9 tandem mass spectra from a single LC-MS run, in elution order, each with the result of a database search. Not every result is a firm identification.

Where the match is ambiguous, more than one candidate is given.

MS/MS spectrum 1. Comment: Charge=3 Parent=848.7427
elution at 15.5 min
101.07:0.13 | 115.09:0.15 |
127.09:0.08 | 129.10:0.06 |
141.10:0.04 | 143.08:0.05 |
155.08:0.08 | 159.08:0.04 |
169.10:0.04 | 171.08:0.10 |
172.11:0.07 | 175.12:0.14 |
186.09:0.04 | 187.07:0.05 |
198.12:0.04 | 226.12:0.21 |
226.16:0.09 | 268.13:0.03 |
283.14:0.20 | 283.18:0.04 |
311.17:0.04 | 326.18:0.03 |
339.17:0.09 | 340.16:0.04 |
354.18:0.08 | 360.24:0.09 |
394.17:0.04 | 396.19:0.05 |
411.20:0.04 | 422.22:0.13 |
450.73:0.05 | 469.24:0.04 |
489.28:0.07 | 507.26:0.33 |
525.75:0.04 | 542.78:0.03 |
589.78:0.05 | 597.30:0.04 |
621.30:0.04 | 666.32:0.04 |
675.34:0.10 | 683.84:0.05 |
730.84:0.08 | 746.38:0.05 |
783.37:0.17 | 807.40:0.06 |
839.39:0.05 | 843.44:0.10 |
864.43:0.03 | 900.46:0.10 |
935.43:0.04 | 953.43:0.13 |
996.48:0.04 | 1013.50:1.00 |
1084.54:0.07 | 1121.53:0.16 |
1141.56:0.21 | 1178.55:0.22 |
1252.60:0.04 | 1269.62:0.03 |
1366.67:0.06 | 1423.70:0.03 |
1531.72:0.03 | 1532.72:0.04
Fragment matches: 175.12 is y1 +R, 360.24 is y3 +GK, 489.28 is y4 +E, 675.34 is y6 +GE, 746.38 is y7 +A, 843.44 is y8 +P, 422.22 is y8++, 900.46 is y9 +G, 450.73 is y9++, 1013.50 is y10 +P(+15.99), 507.26 is y10++, 1084.54 is y11 +A, 542.78 is y11++, 1141.56 is y12 +G, 1269.62 is y13 +Q, 1366.67 is y14 +P, 683.84 is y14++, 1423.70 is y15 +G, 187.07 is b2 +GE, 597.30 is b6, 783.37 is b8 +GE, 953.43 is b10 +P(+15.99)G, 525.75 is b11++ +P, 1121.53 is b12 +A, 1178.55 is b13 +G, 589.78 is b13++, 730.84 is b16++ +PQG, 1531.72 is b17 +A, 172.11 is y3-NH3++, 996.48 is y10-NH3, 1252.60 is y13-NH3, 159.08 is a2, 127.09 is GP-CO internal, 141.10 is PA-CO internal, 143.08 is P(+15.99)G-CO internal, 155.08 is GP internal, 169.10 is PA internal, 171.08 is P(+15.99)G internal, 186.09 is QG internal, 198.12 is PQ-CO internal, 226.12 is PQ internal, 226.16 is PK internal, 268.13 is P(+15.99)GP internal, 283.14 is QGP internal, 283.18 is GPK internal, 339.17 is P(+15.99)GPA internal, 340.16 is GPQG internal, 354.18 is AGPQ internal, 396.19 is P(+15.99)GPAG internal, 101.07 is immonium Q, 1532.72 is b17 isotope
Possible sequences:
* GEQGPKGEP(+15.99)GPAGPQGAP(+15.99)GPAGEEGKR: 75%
* anything else: 25%

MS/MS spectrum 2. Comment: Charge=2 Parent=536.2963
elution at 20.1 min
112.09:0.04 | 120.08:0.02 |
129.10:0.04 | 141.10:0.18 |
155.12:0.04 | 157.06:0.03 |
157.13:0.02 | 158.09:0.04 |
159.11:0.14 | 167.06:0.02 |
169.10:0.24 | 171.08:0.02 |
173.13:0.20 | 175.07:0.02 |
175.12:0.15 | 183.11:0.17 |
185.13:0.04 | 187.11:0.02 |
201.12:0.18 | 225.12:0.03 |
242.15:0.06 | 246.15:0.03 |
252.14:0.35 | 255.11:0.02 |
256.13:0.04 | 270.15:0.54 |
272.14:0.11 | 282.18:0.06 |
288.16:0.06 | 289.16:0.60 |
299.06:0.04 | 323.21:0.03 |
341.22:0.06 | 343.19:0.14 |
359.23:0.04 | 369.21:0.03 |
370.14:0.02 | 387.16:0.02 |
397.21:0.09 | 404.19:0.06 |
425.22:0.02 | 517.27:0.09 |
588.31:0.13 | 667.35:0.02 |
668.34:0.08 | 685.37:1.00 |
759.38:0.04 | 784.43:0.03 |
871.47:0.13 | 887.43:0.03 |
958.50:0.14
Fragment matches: 175.12 is y1 +R, 289.16 is y2 +N, 404.19 is y3 +N(+0.98), 517.27 is y4 +I, 588.31 is y5 +A, 685.37 is y6 +P, 343.19 is y6++, 784.43 is y7 +V, 871.47 is y8 +S, 958.50 is y9 +S, 201.12 is b2 +IS, 288.16 is b3 +S, 158.09 is y1-NH3, 272.14 is y2-NH3, 387.16 is y3-NH3, 668.34 is y6-NH3, 183.11 is b2-H2O, 270.15 is b3-H2O, 369.21 is b4-H2O, 173.13 is a2, 141.10 is PA-CO internal, 157.06 is SS-H2O internal, 157.13 is AI-CO internal, 159.11 is SV-CO internal, 169.10 is PA internal, 175.07 is SS internal, 185.13 is AI internal, 187.11 is SV internal, 282.18 is PAI internal, 397.21 is PAIN(+0.98) internal, 112.09 is immonium R-NH3
Possible sequences:
* ISSVPAIN(+0.98)NR: 99%

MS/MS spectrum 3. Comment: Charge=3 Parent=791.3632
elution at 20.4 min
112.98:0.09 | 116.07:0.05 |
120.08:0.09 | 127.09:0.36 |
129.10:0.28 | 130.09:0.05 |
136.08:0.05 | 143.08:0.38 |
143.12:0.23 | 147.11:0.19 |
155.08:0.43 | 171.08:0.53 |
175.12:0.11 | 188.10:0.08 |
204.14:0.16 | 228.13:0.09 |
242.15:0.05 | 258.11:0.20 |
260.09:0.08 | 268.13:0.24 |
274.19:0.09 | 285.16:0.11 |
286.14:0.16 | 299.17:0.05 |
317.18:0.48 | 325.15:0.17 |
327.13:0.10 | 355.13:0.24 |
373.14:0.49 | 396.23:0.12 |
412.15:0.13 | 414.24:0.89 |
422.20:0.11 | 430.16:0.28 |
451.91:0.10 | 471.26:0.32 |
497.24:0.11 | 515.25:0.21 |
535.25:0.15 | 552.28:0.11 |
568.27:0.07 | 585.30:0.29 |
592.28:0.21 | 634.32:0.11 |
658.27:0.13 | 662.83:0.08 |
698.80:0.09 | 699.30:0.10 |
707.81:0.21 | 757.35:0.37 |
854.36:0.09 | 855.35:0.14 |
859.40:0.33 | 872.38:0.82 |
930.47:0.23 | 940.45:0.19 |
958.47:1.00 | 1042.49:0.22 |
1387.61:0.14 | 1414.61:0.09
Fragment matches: 147.11 is y1 +K, 204.14 is y2 +G, 317.18 is y3 +P(+15.99), 414.24 is y4 +P, 471.26 is y5 +G, 585.30 is y6 +N, 757.35 is y8 +GD, 872.38 is y9 +D, 1042.49 is y11 +GI, 1414.61 is y15, 707.81 is y15++, 155.08 is b2 +GP, 268.13 is b3 +P(+15.99), 325.15 is b4 +G, 422.20 is b5 +P, 535.25 is b6 +P(+15.99), 592.28 is b7 +G, 859.40 is b10 +PP(+15.99)G, 958.47 is b11 +V, 1387.61 is b16, 129.10 is y1-H2O, 130.09 is y1-NH3, 299.17 is y3-H2O, 396.23 is y4-H2O, 568.27 is y6-NH3, 854.36 is y9-H2O, 855.35 is y9-NH3, 698.80 is y15-H2O++, 699.30 is y15-NH3++, 940.45 is b11-H2O, 127.09 is a2, 930.47 is a11, 143.08 is P(+15.99)G-CO internal, 171.08 is P(+15.99)G internal, 258.11 is P(+15.99)GS internal, 260.09 is GSD internal, 286.14 is DGI internal, 373.14 is P(+15.99)GSD internal, 430.16 is P(+15.99)GSDG internal
Possible sequences:
* GPP(+15.99)GPP(+15.99)GPP(+15.99)GVP(+15.99)GSDGIDGDNGPP(+15.99)GK: 65%
* anything else: 35%

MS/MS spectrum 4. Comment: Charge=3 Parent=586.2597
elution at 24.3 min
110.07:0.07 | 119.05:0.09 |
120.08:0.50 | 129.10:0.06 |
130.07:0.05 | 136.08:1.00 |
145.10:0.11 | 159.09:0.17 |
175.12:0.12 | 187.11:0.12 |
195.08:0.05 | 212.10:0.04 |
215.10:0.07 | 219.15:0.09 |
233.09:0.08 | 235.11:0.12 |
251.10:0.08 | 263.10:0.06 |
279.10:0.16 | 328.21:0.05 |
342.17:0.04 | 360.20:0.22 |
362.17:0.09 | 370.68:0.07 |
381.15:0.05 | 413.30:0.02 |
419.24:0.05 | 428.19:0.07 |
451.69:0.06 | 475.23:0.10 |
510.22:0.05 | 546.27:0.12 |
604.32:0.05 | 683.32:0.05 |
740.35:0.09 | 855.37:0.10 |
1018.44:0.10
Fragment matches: 175.12 is y1 +R, 360.20 is y3 +GQ, 475.23 is y4 +N(+0.98), 546.27 is y5 +A, 683.32 is y6 +H, 342.17 is y6++, 740.35 is y7 +G, 370.68 is y7++, 855.37 is y8 +N(+0.98), 428.19 is y8++, 1018.44 is y9 +Y, 279.10 is b2 +YD, 251.10 is a2, 187.11 is VD-CO internal, 215.10 is VD internal, 235.11 is DF-CO internal, 263.10 is DF internal, 362.17 is DFV internal, 381.15 is N(+0.98)GHA internal, 110.07 is immonium H, 120.08 is immonium F, 136.08 is immonium Y
Possible sequences:
* YDFVDVYN(+0.98)GHAN(+0.98)GQR: 99%

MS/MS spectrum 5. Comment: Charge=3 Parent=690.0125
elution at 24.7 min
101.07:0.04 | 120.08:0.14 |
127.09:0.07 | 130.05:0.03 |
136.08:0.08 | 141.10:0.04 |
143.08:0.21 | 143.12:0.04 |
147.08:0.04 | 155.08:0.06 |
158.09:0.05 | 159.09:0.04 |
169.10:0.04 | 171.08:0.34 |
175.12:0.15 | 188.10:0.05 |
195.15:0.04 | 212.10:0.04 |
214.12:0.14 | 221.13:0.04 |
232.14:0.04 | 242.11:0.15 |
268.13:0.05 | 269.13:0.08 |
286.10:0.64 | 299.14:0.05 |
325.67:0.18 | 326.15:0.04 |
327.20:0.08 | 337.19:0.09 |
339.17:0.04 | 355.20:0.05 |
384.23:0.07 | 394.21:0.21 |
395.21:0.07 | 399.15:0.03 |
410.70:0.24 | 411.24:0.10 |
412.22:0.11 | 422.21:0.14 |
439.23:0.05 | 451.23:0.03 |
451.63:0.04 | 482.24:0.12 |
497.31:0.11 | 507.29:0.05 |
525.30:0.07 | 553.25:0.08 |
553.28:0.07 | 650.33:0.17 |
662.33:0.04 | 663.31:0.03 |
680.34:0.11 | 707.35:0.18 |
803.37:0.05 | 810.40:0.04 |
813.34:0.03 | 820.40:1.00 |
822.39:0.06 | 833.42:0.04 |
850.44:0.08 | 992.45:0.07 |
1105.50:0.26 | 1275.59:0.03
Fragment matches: 175.12 is y1 +R, 232.14 is y2 +G, 395.21 is y3 +Y, 482.24 is y4 +S, 553.28 is y5 +A, 650.33 is y6 +P, 325.67 is y6++, 707.35 is y7 +G, 820.40 is y8 +P(+15.99), 410.70 is y8++, 992.45 is y10 +GD, 1105.50 is y11 +P(+15.99), 553.25 is y11++, 1275.59 is y13 +GL, 155.08 is b2 +GP, 269.13 is b3 +N, 326.15 is b4 +G, 439.23 is b5 +L, 680.34 is b8 +P(+15.99)GA, 850.44 is b10 +IG, 158.09 is y1-NH3, 803.37 is y8-NH3, 422.21 is b5-NH3, 662.33 is b8-H2O, 663.31 is b8-NH3, 833.42 is b10-NH3, 127.09 is a2, 411.24 is a5, 141.10 is PA-CO internal, 143.08 is P(+15.99)G-CO internal, 169.10 is PA internal, 171.08 is P(+15.99)G internal, 212.10 is PN internal, 242.11 is P(+15.99)GA internal, 268.13 is P(+15.99)GP internal, 286.10 is P(+15.99)GD internal, 339.17 is P(+15.99)GPA internal, 355.20 is LP(+15.99)GA internal, 399.15 is P(+15.99)GDP(+15.99) internal, 412.22 is P(+15.99)GAIG internal, 525.30 is P(+15.99)GAIGL internal, 136.08 is immonium Y
Possible sequences:
* GPNGLP(+15.99)GAIGLP(+15.99)GDP(+15.99)GPASYGR: 70%
* anything else: 30%

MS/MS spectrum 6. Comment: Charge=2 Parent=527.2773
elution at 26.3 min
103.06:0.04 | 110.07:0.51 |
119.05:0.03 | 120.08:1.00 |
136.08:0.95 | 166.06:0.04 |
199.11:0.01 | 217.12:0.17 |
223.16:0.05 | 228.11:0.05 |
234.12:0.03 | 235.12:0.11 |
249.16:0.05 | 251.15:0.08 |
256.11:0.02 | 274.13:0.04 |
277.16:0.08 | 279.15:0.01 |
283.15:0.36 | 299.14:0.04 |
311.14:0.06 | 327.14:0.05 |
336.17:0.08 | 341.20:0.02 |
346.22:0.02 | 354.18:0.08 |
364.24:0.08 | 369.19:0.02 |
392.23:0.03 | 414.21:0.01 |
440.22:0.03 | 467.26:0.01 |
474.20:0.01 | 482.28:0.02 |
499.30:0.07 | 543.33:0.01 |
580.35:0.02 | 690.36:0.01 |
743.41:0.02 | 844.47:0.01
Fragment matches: 217.12 is y2 +PT, 354.18 is y3 +H, 467.26 is y4 +I, 580.35 is y5 +L, 743.41 is y6 +Y, 311.14 is b2 +FY, 474.20 is b3 +Y, 199.11 is y2-H2O, 336.17 is y3-H2O, 283.15 is a2, 223.16 is IH-CO internal, 235.12 is HP internal, 249.16 is YL-CO internal, 251.15 is IH internal, 277.16 is YL internal, 299.14 is YY-CO internal, 327.14 is YY internal, 364.24 is LIH internal, 440.22 is YYL internal, 110.07 is immonium H, 120.08 is immonium F, 136.08 is immonium Y
Possible sequences:
* FYYLIHPT: 80%
* anything else: 20%

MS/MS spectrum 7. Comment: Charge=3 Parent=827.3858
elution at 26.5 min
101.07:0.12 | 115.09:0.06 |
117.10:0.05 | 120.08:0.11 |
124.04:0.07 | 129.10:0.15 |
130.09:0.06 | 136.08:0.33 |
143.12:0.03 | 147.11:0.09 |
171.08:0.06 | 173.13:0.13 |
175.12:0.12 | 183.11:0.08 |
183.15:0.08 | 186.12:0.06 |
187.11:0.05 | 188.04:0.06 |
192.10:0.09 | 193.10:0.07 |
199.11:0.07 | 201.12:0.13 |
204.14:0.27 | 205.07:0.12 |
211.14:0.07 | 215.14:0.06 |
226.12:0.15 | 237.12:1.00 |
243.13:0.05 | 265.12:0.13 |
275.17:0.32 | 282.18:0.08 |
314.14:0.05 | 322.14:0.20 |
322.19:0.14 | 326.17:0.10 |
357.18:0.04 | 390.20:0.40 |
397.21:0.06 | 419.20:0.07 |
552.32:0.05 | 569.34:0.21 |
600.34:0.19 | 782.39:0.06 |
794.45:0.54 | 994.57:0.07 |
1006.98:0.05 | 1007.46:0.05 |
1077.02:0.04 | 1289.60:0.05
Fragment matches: 147.11 is y1 +K, 204.14 is y2 +G, 275.17 is y3 +A, 390.20 is y4 +N(+0.98), 600.34 is y6 +PL, 782.39 is y14++, 265.12 is b2 +TY, 322.14 is b3 +G, 129.10 is y1-H2O, 130.09 is y1-NH3, 186.12 is y2-H2O, 187.11 is y2-NH3, 237.12 is a2, 173.13 is VT-CO internal, 183.11 is VT-H2O internal, 183.15 is PL-CO internal, 201.12 is VT internal, 205.07 is GM(+15.99) internal, 211.14 is PL internal, 314.14 is SEP internal, 326.17 is PLN(+0.98) internal, 357.18 is LN(+0.98)AG internal, 397.21 is PLN(+0.98)A internal, 419.20 is DFR internal, 120.08 is immonium F, 136.08 is immonium Y
Possible sequences:
* TYGM(+15.99)FSVDFRDEVTSEPLN(+0.98)AGK: 90%

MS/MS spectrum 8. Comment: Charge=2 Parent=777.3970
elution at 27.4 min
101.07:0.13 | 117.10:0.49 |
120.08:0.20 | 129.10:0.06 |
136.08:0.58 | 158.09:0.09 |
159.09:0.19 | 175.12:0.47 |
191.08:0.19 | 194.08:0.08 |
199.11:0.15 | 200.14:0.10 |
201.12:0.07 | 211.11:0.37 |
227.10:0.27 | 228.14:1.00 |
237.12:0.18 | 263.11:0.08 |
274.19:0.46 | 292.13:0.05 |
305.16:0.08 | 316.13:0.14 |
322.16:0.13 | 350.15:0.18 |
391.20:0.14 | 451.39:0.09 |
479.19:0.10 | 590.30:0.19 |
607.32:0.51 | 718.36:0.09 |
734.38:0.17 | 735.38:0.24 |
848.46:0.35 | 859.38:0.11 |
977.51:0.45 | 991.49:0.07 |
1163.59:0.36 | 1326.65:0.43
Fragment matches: 175.12 is y1 +R, 607.32 is y5, 735.38 is y6 +Q, 848.46 is y7 +I, 977.51 is y8 +E, 1163.59 is y9 +W, 1326.65 is y10 +Y, 228.14 is b2 +VQ, 391.20 is b3 +Y, 158.09 is y1-NH3, 305.16 is y2-NH3, 590.30 is y5-NH3, 718.36 is y6-NH3, 211.11 is b2-NH3, 200.14 is a2, 292.13 is QY internal, 316.13 is WE internal, 322.16 is YW-CO internal, 350.15 is YW internal, 479.19 is YWE internal, 101.07 is immonium Q, 120.08 is immonium F, 136.08 is immonium Y, 159.09 is immonium W
Possible sequences:
* VQYWEIQPSTFR: 99%

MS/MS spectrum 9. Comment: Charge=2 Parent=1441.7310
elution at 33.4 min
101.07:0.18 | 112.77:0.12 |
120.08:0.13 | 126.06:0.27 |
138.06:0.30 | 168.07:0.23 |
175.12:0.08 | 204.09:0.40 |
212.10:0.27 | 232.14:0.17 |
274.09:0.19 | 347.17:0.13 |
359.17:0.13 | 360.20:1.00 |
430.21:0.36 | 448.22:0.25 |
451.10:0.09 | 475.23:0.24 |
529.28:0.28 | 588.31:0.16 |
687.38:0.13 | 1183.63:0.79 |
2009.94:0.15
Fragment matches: 175.12 is y1 +R, 232.14 is y2 +G, 360.20 is y3 +Q, 475.23 is y4 +N(+0.98), 588.31 is y5 +L, 687.38 is y6 +V, 1183.63 is y10, 347.17 is b3 +AFQ, 448.22 is b4 +T, 430.21 is b4-H2O, 529.28 is b5-H2O, 212.10 is PN internal, 101.07 is immonium Q, 120.08 is immonium F
Possible sequences:
* AFQTVVLDPEGDAQIDPNWVVLN(+0.98)QGR: 85%
* anything else: 15%

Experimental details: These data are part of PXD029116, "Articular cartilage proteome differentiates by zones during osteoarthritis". The sample analysed here came from Homo sapiens. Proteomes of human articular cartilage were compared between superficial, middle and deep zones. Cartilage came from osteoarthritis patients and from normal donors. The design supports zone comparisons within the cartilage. Laser microdissection of cartilage zones, in situ trypsin digestion with RapiGest, label-free data-dependent LC-MS/MS on Q Exactive with Dionex Ultimate 3000 nanoLC. Proteolytic enzyme: trypsin. Instrument used: Q Exactive.